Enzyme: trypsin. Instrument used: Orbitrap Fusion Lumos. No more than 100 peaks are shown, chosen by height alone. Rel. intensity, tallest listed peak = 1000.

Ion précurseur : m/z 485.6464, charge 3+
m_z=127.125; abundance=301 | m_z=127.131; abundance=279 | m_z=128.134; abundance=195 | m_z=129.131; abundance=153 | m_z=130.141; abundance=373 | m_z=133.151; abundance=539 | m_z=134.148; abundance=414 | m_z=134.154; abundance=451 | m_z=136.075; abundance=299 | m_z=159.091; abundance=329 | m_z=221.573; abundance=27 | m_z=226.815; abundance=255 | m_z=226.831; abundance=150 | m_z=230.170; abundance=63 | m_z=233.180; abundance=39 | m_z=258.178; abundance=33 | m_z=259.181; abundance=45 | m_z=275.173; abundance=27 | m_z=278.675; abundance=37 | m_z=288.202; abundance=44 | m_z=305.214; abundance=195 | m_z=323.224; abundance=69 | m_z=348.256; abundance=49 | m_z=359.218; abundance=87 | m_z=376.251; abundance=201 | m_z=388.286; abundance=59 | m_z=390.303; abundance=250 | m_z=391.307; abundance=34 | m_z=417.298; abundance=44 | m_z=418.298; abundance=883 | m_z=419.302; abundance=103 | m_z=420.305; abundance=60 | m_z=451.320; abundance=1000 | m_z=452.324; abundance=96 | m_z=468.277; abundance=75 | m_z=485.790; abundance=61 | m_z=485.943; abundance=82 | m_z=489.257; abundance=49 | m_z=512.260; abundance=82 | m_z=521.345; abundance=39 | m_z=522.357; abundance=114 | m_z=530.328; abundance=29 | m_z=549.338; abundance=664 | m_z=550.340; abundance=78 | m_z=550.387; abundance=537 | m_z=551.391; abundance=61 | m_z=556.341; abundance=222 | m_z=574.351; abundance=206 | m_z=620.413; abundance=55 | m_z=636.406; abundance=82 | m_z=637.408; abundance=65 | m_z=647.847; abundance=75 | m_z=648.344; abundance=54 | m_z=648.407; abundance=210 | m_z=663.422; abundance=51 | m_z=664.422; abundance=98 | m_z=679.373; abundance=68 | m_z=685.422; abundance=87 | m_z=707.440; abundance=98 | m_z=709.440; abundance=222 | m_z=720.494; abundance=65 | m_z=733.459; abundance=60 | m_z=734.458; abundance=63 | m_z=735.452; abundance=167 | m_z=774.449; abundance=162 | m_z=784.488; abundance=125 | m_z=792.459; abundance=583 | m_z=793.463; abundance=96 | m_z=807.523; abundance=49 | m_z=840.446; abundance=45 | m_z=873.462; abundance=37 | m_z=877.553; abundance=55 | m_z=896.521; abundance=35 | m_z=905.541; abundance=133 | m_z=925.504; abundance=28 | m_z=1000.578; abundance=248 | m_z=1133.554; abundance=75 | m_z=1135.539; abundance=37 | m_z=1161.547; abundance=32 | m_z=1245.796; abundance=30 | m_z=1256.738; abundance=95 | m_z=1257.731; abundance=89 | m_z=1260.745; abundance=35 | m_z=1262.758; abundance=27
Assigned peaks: 127.125 tag reporter, 127.131 tag reporter, 128.134 tag reporter, 129.131 tag reporter, 130.141 tag reporter, 133.151 tag reporter, 134.148 tag reporter, 134.154 tag reporter, 305.214 intact tag, 390.303 a1, 391.307 a1 M+1, 418.298 b1, 419.302 b1 M+1, 420.305 b1 M+2, 451.320 y1, 452.324 y1 M+1, 521.345 a2, 549.338 b2, 550.340 b2 M+1, 550.387 y2, 551.391 y2 M+1, 620.413 a3, 648.407 b3, 720.494 y4, 774.449 b5-H2O, 792.459 b5, 793.463 b5 M+1, 807.523 y5, 877.553 a6, 905.541 b6
Top hit: (+304.21)-IMVSGLVK(+304.21), near certain
Modified residues: a TMTpro tag on the N-terminus and a TMTpro tag on K8; Theoretical neutral mass: 1453.9188 Da; Error: -0.9 ppm; Share of listed intensity explained: 62%; Bond coverage: 7 of 7; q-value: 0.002; Order not fixed by the main ion series: none